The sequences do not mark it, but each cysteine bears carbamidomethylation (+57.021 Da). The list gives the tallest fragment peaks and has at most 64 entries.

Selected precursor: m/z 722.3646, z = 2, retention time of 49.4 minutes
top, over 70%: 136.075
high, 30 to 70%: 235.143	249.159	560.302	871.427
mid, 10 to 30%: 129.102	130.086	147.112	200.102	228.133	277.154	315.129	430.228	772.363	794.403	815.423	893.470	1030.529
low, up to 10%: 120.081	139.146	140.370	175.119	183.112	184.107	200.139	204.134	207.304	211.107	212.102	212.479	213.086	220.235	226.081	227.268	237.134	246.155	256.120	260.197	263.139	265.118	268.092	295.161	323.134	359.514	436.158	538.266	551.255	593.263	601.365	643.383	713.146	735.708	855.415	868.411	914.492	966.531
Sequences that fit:
1. AQDVHVSFPSTAGK, probability 0.99
Modified residues: none | Chemical formula: C63H98N18O21 | Calculated mass: 1442.7154 Da | Matched intensity: 28% | Organism: Saccharomyces cerevisiae | Precursor neutral mass: 1442.715 Da | Termini: one end was not made by the enzyme
Annotation: 120.08 = imm F | 129.10 = y1-H2O | 130.09 = y1-NH3 | 147.11 = y1 | 200.10 = b2 | 204.13 = y2 | 315.13 = b3 | 551.26 = b5 | 560.30 = y6 | 794.40 = y8 | 893.47 = y9 | 1030.53 = y10

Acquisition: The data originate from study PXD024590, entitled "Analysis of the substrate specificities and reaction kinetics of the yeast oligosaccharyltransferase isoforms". The sample analysed here came from Saccharomyces cerevisiae. Sample conditions: strain: BY4742 derivative; material: purified oligosaccharyltransferase complex; genotype: OST3 complex only (ost6 deletion, OST3 overexpression, OST4-1D4 tag); extract: tryptic peptides, EndoH deglycosylated. The proteins underwent trypsin digestion. Peptides were fragmented with HCD and the spectra were recorded on Q Exactive.